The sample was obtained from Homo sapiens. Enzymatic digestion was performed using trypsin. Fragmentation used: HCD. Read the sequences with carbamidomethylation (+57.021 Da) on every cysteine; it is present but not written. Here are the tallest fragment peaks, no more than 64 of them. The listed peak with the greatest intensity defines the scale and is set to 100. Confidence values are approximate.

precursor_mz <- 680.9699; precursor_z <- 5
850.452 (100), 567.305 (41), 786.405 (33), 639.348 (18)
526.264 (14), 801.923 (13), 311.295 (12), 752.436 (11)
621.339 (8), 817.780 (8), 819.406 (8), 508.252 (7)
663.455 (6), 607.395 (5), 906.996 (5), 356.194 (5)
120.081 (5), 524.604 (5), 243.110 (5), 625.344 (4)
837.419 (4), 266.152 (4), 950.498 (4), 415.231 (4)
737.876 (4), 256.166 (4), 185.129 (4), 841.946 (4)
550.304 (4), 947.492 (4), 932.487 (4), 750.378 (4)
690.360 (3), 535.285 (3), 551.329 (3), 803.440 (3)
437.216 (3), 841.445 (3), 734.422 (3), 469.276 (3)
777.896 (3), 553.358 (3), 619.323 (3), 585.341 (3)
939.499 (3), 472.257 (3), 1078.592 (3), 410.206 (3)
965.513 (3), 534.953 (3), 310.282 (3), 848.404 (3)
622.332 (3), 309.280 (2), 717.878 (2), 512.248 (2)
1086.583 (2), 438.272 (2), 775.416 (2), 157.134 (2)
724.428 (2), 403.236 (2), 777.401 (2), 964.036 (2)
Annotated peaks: {"850.452": "y15++", "567.305": "y15+++", "526.264": "internal-PSVGGQ", "801.923": "y14++", "621.339": "b6", "817.780": "y23+++", "819.406": "b8-H2O", "906.996": "y16++", "356.194": "internal-GGQI", "120.081": "imm(F)", "243.110": "internal-GGQ", "837.419": "b8", "266.152": "internal-PPA", "950.498": "b9", "256.166": "b3", "185.129": "b2", "841.946": "y15-NH3++", "550.304": "b5", "932.487": "b9-H2O", "750.378": "b7", "535.285": "y14+++ iso1", "437.216": "internal-VAEH", "841.445": "y15-H2O++", "553.358": "y4", "534.953": "y14+++", "717.878": "y12++", "157.134": "a2", "403.236": "b4"}
Peptide candidates:
  IAAFFAESLPSVGGQIIPPAGYFSQVAEHIRK [fairly confident, 90%]
Calculated mass: 3399.7979 Da
Intensity explained: 60%
Protein: 5-phosphohydroxy-L-lysine phospho-lyase (PHYKPL, Q8IUZ5)
Taxon: Homo sapiens
Order not fixed by the main ion series: I1-A2, P10-I16, P19-A20, G21-E28, H29-K32